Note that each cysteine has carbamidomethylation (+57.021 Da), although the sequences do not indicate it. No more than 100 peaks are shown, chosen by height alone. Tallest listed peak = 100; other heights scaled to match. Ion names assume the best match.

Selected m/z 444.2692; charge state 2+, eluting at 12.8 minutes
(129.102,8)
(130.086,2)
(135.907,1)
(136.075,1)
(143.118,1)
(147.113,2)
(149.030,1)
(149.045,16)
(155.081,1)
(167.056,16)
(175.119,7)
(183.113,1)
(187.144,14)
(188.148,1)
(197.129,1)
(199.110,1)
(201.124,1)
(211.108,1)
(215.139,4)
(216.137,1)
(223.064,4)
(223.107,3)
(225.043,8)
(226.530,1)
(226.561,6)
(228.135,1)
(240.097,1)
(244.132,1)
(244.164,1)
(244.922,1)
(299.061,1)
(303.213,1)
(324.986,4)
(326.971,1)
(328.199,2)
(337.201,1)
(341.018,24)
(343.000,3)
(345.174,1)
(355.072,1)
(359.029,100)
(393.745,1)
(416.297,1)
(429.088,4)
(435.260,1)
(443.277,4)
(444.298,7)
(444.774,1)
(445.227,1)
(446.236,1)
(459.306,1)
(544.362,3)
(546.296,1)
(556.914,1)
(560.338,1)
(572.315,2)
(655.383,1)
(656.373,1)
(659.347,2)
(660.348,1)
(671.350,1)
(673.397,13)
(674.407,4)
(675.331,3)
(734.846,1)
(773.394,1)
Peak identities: y1 at 175.119 | y2 at 303.213 | y3 at 416.297 | y4 at 544.362 | y5 at 673.397 | y5 2+ at 337.201 | y6 2+ at 393.745 | b2 at 215.139 | y5-H2O at 655.383 | y5-NH3 at 656.373 | y5-H2O 2+ at 328.199 | b2-H2O at 197.129 | a2 at 187.144 | precursor-H2O 2+ at 435.260 | a2 13C at 188.148
Matches:
1) TLEQIKR (98%)
Modified residues: none
Molecular formula: C38H70N12O12
Monoisotopic mass: 886.5236 Da
Bond coverage: 6 of 6
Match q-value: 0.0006
Order not shown by the fragments: none

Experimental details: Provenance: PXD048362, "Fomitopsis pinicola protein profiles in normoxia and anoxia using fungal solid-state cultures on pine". Origin (species): Fomitopsis pinicola. Protease: trypsin. The peptides were measured on Orbitrap Exploris 480.